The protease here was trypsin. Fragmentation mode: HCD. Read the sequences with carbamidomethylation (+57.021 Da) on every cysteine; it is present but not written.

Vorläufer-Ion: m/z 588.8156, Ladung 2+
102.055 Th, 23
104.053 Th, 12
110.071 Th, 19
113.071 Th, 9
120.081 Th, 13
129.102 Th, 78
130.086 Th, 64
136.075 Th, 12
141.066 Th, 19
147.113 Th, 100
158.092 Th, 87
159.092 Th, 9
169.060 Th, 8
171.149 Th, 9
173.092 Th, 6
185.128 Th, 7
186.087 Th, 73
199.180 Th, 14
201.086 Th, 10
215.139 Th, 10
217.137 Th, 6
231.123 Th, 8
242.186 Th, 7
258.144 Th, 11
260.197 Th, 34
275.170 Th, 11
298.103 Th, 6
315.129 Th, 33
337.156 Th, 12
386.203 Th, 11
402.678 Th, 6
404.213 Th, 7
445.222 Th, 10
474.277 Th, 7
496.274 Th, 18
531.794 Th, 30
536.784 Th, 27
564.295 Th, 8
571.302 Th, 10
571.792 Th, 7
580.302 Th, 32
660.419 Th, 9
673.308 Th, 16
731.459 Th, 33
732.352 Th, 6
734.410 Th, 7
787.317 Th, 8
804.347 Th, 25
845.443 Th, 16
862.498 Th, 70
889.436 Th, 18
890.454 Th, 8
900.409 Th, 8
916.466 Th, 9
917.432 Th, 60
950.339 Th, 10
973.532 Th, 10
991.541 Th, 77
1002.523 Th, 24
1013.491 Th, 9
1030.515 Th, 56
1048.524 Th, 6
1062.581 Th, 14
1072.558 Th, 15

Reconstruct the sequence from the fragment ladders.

A precursor at m/z 588.8156 with charge 2+ means a neutral mass of 1175.617 Da.

The y ions, taken from the C-terminus, build up from water plus a proton (19.018):
y1 147.113: +128.095 = K
y2 260.197: +113.084 = L/I
y? 660.419: +400.222 = a gap that this step does not resolve
y? 731.459: +71.040 = A
y? 862.498: +131.039 = M
y? 991.541: +129.043 = E
y? 1062.581: +71.040 = A
MH+ - last y ion: 114.04 = N

For the b series, read from the N-terminus and start from a proton (1.007):
b2 186.087: +185.080 = tentatively A + N, or G + Q, order unknown
b3 315.129: +129.042 = E
b? 673.308: +358.179 = a gap that this step does not resolve
b? 804.347: +131.039 = M
b? 917.432: +113.085 = L/I
b? 1030.515: +113.083 = L/I
What remains between the final b ion and the whole peptide (MH+, less water)? 128.10 = K

The complement of y 660.419 lies 156.10 from b 673.308: R

Calculated mass 1175.615 Da; matched peptide NAEMARMLLK. The masses do not tell L from I, so that choice is not read from the ladders.

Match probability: 0.99
Identified fragments: 102.055 = imm. E; 104.053 = imm. M; 129.102 = y1-H2O; 130.086 = y1-NH3; 147.113 = y1; 158.092 = a2; 169.060 = b2-NH3; 173.092 = int AE-CO; 186.087 = b2; 201.086 = int AE; 242.186 = y2-H2O; 260.197 = y2; 298.103 = b3-NH3; 315.129 = b3; 337.156 = b6²⁺; 402.678 = b7²⁺; 496.274 = y8²⁺; 531.794 = y9²⁺; 580.302 = p-NH3²⁺; 660.419 = y5; 673.308 = b6; 731.459 = y6; 787.317 = b7-NH3; 804.347 = b7; 862.498 = y7; 889.436 = a8; 900.409 = b8-NH3; 917.432 = b8; 973.532 = y8-H2O; 991.541 = y8; 1002.523 = a9; 1013.491 = b9-NH3; 1030.515 = b9; 1062.581 = y9